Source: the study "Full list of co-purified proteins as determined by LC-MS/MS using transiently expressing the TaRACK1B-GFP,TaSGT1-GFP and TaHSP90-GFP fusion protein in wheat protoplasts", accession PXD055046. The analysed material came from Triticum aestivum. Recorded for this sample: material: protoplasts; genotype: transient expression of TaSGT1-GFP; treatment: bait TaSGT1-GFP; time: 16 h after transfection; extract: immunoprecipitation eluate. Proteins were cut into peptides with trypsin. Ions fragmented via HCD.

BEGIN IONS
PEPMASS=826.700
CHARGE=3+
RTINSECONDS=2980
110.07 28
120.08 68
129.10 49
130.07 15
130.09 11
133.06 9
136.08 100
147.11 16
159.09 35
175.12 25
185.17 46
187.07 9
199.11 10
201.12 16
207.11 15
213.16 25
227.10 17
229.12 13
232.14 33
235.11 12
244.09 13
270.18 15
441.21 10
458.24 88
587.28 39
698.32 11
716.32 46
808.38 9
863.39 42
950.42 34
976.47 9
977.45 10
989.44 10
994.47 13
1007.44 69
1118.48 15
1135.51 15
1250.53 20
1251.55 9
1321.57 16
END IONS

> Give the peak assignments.
175.12 → y1 +R
232.14 → y2 +G
458.24 → y4 +PE
587.28 → y5 +E
716.32 → y6 +E
863.39 → y7 +F
950.42 → y8 +S
1007.44 → y9 +G
1135.51 → y10 +Q
1250.53 → y11 +D
1321.57 → y12 +A
213.16 → b2 +VL
270.18 → b3 +G
808.38 → b8
994.47 → b9 +W
441.21 → y4-NH3
698.32 → y6-H2O
989.44 → y9-H2O
1118.48 → y10-NH3
185.17 → a2
187.07 → internal AD
199.11 → internal EP-CO
207.11 → internal YA-CO
227.10 → internal EP
235.11 → internal YA
244.09 → internal DQ
120.08 → imm(F)
136.08 → imm(Y)
159.09 → imm(W)

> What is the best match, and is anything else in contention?
VLGYSSNSWYADQGSFEEPEGR
Probability correct: 99%